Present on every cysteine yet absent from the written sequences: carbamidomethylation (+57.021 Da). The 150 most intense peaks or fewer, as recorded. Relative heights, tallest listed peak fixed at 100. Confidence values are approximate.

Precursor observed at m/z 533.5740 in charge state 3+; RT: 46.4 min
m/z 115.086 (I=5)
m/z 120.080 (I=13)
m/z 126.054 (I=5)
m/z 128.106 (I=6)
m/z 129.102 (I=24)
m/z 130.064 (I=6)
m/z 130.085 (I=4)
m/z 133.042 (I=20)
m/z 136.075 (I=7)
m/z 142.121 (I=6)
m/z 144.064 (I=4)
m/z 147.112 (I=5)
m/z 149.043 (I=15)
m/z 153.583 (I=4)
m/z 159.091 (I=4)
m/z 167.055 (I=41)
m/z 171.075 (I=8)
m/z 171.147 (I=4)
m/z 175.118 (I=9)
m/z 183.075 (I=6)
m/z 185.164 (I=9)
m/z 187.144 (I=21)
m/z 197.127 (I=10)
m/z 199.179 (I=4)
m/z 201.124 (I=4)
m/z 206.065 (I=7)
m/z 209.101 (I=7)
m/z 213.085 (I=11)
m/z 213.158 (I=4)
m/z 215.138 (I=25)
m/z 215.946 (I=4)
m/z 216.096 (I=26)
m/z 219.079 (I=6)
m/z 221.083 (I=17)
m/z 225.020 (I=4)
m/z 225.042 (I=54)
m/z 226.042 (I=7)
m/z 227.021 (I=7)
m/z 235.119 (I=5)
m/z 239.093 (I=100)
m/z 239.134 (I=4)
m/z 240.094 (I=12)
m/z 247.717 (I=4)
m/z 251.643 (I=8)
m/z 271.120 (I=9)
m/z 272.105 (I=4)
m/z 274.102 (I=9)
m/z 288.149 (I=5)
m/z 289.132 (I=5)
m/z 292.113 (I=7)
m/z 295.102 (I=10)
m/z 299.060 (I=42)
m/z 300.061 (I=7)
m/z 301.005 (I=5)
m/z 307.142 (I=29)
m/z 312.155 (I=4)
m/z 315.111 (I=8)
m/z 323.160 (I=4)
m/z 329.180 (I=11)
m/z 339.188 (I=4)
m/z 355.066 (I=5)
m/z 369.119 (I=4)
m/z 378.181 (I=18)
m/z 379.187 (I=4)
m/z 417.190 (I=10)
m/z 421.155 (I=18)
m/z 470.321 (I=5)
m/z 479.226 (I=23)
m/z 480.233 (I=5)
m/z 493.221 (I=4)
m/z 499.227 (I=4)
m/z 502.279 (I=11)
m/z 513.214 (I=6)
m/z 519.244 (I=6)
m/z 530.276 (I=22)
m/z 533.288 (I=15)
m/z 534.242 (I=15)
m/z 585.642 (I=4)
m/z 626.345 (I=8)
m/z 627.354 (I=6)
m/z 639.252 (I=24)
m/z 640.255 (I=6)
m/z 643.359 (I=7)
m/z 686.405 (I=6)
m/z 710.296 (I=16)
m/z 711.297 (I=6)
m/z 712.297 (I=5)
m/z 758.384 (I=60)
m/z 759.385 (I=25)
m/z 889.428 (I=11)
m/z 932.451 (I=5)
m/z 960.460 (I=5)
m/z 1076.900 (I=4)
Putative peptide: MREIIDMACTACK
Chance of being right: 99%
Other candidates: -
PTMs: only the fixed ones; Molecular formula: C63H111N19O21S4; Precursor error: -5.2 ppm; Matched intensity: 33%; Bond coverage: 11 of 12; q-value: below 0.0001; Taxon: Nitrospira moscoviensis; Neutral mass: 1597.700 Da; Order not shown by the fragments: M1-R2
Assigned peaks: 129.102 (y1-H2O+), 130.085 (y1-NH3+), 133.042 (imm(C(cam))), 147.112 (y1+), 209.101 (b3++), 271.120 (b2-NH3+), 288.149 (b2+), 289.132 (y2-H2O+), 307.142 (y2+), 378.181 (y3+), 379.187 (y3+ isotope), 417.190 (b3+), 479.226 (y4+), 480.233 (y4+ isotope), 502.279 (a4+), 530.276 (b4+), 639.252 (y5+), 640.255 (y5+ isotope), 643.359 (b5+), 710.296 (y6+), 711.297 (y6+ isotope), 712.297 (y6+ 2nd isotope), 758.384 (b6+), 759.385 (b6+ isotope), 889.428 (b7+), 960.460 (b8+)

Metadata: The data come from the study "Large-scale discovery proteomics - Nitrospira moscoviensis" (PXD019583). Material from Nitrospira moscoviensis was analysed. Recorded for this sample: run type: fraction series; strain: M-1; genome: NZ_CP011801.1; material: cells; medium: NOB mineral salts medium with nitrite; setting: membrane bioreactor, steady state; extract: soluble protein fraction, high pH reversed-phase fractionated; fraction: high pH fraction 6. Proteolysis: trypsin. The instrument was Q Exactive.